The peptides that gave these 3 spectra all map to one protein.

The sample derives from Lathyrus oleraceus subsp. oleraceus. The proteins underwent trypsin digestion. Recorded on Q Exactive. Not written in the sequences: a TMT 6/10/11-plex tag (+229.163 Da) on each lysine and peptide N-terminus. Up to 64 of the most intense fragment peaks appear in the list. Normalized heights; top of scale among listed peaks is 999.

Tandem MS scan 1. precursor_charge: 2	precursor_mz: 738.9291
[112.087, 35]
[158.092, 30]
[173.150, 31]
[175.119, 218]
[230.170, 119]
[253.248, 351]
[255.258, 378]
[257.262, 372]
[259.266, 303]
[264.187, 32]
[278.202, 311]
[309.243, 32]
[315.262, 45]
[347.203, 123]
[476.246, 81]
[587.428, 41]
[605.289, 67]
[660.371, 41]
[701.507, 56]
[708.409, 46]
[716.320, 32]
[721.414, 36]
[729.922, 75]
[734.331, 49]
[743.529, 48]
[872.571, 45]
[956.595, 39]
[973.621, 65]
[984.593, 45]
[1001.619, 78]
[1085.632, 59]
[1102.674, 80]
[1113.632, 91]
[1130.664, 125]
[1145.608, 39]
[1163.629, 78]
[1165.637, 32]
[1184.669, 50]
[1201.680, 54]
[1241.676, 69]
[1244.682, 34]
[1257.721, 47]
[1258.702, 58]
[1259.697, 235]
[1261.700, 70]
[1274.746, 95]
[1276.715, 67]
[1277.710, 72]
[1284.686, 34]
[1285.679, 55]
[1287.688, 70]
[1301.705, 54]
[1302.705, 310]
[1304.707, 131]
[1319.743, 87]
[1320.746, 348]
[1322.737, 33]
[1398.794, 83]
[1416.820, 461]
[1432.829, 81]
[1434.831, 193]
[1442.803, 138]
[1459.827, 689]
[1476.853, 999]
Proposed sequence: KREEEATR [0.99]
Annotation: 175.119 (y1); 347.203 (y3); 476.246 (y4); 605.289 (y5); 734.331 (y6); 587.428 (b1); 743.529 (b2); 872.571 (b3); 1001.619 (b4); 1130.664 (b5); 158.092 (y1-NH3); 716.320 (y6-H2O); 984.593 (b4-NH3); 1113.632 (b5-NH3); 1184.669 (b6-NH3); 973.621 (a4); 729.922 (prec-H2O(2+)); 1476.853 (prec); 112.087 (Imm-R-NH3); 230.170 (tag ion)

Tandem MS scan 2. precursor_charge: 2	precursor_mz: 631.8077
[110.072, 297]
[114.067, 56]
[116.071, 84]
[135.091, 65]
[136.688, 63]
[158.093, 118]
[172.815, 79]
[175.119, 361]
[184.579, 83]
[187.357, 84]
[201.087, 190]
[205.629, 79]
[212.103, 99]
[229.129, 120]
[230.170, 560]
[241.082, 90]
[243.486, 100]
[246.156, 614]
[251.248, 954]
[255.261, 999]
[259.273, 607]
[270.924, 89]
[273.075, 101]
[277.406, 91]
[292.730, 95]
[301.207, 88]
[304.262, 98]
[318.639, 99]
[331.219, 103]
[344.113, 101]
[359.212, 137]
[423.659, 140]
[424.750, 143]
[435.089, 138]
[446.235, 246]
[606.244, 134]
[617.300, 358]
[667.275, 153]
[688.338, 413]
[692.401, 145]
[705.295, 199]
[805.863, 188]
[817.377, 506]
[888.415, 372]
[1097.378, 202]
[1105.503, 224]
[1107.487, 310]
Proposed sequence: EEEAEAEAR [0.99]
Annotation: 175.119 (y1); 246.156 (y2); 446.235 (y4); 359.212 (b1); 617.300 (b3); 688.338 (b4); 817.377 (b5); 888.415 (b6); 158.093 (y1-NH3); 229.129 (y2-NH3); 331.219 (a1); 230.170 (tag ion)

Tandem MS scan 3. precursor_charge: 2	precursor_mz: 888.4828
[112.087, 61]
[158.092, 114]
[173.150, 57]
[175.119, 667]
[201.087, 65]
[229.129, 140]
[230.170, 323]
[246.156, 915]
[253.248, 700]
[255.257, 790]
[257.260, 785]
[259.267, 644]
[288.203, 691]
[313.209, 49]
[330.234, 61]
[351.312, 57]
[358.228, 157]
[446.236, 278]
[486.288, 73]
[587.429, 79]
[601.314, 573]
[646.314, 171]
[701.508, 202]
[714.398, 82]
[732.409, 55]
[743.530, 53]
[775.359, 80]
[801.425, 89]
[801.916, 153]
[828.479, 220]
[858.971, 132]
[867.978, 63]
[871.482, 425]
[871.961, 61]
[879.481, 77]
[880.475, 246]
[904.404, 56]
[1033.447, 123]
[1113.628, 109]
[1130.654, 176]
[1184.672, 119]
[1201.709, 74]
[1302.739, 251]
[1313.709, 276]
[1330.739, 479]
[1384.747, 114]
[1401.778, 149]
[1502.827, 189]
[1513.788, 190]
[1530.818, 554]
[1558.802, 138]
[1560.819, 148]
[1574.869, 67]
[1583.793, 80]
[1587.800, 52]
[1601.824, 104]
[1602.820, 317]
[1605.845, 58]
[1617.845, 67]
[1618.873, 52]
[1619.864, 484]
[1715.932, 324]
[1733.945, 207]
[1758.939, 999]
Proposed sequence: KREEEAEAEAR [0.90]
Annotation: 175.119 (y1); 246.156 (y2); 446.236 (y4); 646.314 (y6); 775.359 (y7); 904.404 (y8); 1033.447 (y9); 587.429 (b1); 743.530 (b2); 1130.654 (b5); 1201.709 (b6); 1330.739 (b7); 1401.778 (b8); 1530.818 (b9); 801.425 (b10(2+)); 158.092 (y1-NH3); 229.129 (y2-NH3); 1113.628 (b5-NH3); 1184.672 (b6-NH3); 1313.709 (b7-NH3); 1384.747 (b8-NH3); 1513.788 (b9-NH3); 1302.739 (a7); 1502.827 (a9); 879.481 (prec-H2O(2+)); 112.087 (Imm-R-NH3); 230.170 (tag ion)

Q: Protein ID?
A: Cupin type-1 domain-containing protein (KIW84_024656, A0A9D5BCZ9, Pisum sativum).

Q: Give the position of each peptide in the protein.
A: KREEEATR (612-619), KREEEAEAEAR (696-706), EEEAEAEAR (698-706).

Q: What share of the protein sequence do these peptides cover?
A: 19 of 822 amino acid residues (2%).